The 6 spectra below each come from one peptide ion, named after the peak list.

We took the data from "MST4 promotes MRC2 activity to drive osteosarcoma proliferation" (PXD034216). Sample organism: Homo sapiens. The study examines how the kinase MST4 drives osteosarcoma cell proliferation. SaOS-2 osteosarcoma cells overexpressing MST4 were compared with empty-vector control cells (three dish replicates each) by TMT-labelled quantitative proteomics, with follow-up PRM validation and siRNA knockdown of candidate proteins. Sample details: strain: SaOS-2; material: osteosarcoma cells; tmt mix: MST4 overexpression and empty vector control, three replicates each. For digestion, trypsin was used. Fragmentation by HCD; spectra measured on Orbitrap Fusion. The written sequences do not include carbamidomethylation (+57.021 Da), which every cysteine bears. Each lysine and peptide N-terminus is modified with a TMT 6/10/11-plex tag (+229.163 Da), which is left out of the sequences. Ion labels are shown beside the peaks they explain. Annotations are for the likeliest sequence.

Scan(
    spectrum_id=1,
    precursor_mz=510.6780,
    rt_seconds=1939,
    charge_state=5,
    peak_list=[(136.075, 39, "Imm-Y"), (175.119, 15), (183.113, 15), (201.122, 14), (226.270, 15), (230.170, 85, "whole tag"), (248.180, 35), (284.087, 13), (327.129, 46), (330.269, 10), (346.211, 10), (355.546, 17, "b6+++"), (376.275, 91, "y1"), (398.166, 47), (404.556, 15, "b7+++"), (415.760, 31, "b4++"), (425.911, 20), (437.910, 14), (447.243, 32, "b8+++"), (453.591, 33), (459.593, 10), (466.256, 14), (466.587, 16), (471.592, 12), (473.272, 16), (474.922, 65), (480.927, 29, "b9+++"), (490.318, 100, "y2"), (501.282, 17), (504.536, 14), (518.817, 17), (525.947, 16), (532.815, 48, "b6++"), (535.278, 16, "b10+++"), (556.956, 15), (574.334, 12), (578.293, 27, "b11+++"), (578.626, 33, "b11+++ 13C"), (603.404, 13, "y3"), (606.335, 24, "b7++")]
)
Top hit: AGDKPHM(+15.99)QTYEVDLNK [firm]
Molecular formula: C103[13C]12H184N25[15N]3O34S
Theoretical neutral mass: 2548.3564 Da
Cleavages seen: 10 of 15
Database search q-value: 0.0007

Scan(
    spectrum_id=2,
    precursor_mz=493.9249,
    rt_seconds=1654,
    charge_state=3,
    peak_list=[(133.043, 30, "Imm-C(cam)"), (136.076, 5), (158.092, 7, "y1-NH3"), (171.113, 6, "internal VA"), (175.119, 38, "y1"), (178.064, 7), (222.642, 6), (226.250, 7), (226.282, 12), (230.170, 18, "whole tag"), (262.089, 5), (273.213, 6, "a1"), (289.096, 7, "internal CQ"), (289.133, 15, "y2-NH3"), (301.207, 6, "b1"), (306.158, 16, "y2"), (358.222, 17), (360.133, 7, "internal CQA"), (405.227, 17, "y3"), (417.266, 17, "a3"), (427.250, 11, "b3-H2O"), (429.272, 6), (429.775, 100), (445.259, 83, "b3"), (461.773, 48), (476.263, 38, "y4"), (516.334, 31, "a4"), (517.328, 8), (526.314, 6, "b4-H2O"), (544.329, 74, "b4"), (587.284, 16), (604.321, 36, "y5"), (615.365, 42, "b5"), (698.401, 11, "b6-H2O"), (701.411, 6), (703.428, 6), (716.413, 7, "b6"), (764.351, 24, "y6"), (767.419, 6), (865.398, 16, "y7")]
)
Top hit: AGSVATCQAVMR [firm]
Molecular formula: C57[13C]4H107N18[15N]O19S2
Theoretical neutral mass: 1478.7537 Da
Cleavages seen: 10 of 11
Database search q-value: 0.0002

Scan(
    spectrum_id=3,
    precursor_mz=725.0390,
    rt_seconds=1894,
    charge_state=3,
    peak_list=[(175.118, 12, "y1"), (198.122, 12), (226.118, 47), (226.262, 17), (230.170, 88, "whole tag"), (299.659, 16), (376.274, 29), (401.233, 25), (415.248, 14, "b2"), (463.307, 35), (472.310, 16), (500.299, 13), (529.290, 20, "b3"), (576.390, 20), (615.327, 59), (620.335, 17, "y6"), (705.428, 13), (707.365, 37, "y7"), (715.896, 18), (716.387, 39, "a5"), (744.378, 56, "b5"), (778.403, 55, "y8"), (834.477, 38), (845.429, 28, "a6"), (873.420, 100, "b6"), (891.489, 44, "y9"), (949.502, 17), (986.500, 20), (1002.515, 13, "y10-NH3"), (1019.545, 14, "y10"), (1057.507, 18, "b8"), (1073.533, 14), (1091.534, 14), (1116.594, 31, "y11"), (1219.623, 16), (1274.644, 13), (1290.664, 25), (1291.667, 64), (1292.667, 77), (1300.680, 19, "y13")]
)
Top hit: ANNSQEPSPQLASSVASTR [firm]
Molecular formula: C86[13C]4H150N27[15N]O34
Theoretical neutral mass: 2172.0974 Da
Cleavages seen: 11 of 18
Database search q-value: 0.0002

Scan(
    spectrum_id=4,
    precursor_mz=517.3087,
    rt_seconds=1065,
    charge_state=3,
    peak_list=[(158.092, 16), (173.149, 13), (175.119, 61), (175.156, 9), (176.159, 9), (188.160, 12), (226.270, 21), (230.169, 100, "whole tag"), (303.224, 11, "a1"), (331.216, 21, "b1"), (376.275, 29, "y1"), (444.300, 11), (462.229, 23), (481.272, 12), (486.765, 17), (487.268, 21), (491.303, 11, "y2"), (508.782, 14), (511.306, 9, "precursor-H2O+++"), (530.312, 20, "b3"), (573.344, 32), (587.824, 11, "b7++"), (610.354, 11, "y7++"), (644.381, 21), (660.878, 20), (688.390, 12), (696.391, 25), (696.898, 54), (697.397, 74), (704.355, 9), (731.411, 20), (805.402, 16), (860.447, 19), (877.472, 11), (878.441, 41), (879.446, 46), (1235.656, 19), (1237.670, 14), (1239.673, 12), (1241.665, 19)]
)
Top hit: TQAGKDDK [good]
Molecular formula: C58[13C]12H119N14[15N]3O21
Theoretical neutral mass: 1548.9080 Da
Cleavages seen: 4 of 7
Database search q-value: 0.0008

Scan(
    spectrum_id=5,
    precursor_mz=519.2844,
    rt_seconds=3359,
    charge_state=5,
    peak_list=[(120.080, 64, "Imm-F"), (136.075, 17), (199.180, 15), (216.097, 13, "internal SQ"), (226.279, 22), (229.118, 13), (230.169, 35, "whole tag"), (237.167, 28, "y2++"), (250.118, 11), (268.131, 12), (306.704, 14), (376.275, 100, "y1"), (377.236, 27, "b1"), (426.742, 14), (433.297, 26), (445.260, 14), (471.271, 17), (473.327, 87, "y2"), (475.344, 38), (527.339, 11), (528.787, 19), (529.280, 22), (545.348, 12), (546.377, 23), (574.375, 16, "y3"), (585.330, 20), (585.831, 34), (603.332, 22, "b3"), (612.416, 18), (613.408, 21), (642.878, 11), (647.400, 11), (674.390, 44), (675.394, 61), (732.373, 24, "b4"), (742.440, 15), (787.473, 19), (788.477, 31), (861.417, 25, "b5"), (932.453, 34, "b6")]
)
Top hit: FPEEEAPSTVLSQNLFTPK [good]
Molecular formula: C113[13C]8H188N24[15N]2O36
Theoretical neutral mass: 2591.3889 Da
Cleavages seen: 8 of 18
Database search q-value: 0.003

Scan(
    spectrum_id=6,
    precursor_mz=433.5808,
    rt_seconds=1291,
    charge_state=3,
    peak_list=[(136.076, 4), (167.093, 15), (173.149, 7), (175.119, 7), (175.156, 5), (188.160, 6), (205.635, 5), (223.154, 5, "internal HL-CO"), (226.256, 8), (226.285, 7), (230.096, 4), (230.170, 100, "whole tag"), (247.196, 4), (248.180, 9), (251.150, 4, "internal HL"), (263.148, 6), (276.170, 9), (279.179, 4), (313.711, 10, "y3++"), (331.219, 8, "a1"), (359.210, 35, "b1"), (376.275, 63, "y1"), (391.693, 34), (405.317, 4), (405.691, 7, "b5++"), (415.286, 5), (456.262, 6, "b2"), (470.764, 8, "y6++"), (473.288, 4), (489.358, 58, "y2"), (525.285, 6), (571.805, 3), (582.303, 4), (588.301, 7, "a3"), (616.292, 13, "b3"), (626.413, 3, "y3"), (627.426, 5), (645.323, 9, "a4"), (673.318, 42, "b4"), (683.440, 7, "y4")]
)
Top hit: EPCGHLK [firm]
Molecular formula: C51[13C]8H97N13[15N]2O15S
Theoretical neutral mass: 1297.7218 Da
Cleavages seen: 6 of 6
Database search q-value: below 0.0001